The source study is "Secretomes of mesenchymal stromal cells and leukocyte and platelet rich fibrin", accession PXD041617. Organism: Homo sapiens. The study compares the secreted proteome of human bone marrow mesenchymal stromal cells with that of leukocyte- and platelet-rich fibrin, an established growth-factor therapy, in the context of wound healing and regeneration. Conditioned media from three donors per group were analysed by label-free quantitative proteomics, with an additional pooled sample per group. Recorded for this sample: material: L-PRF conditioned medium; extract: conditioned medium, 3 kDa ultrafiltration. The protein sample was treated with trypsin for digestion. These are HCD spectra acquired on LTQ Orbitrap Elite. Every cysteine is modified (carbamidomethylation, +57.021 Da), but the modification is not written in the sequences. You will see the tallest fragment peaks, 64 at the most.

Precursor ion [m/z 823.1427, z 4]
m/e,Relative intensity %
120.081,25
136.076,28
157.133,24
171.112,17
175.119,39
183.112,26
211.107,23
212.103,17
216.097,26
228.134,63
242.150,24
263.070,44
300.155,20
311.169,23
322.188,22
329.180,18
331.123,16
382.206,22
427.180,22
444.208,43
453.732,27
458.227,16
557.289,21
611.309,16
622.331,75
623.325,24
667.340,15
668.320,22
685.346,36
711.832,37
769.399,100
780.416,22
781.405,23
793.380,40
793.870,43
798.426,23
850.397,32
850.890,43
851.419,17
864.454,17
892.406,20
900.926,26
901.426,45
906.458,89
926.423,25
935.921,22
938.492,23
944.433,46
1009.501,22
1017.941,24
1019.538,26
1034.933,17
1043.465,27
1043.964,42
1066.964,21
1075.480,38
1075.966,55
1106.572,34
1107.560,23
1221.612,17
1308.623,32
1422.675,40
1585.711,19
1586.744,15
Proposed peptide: LNTDIAGLASAIDM(ox)STNYNSDSLHFSNVFR
Estimated confidence: almost certain, 99%
Mods: oxidation on M14
Elemental formula: C141H217N39O50S
Precursor error: +1.8 ppm
Organism: Homo sapiens
Stretches of unproven order: L1-N2, A6-G7, A9-I12, S26-V28
Annotation: y_1 175.12, y_2 322.19, y_5 622.33, y_6 769.40, y_7 906.46, y_7 2+ 453.73, y_8 1019.54, y_9 1106.57, y_10 1221.61, y_10 2+ 611.31, y_11 1308.62, y_12 1422.68, y_12 2+ 711.83, y_13 1585.71, y_13 2+ 793.38, y_14 2+ 850.40, y_15 2+ 900.93, y_16 2+ 944.43, y_17 2+ 1017.94, y_18 2+ 1075.48, b_2 228.13, b_3 329.18, b_4 444.21, b_5 557.29, b_7 685.35, b_8 798.43, y_15-NH3 2+ 892.41, y_16-NH3 2+ 935.92, y_18-CH4SO 2+ 1043.47, y_18-NH3 2+ 1066.96, b_2-NH3 211.11, b_3-H2O 311.17, b_4-NH3 427.18, b_7-H2O 667.34, b_7-NH3 668.32, b_8-H2O 780.42, b_8-NH3 781.41, b_10-H2O 938.49, int GL 171.11, int NT 216.10, int IAG 242.15, int DM(ox) 263.07, int DIA 300.16, int NTD 331.12, immonium F 120.08, immonium Y 136.08, y_15 2+ isotope 901.43, y_18-CH4SO 2+ isotope 1043.96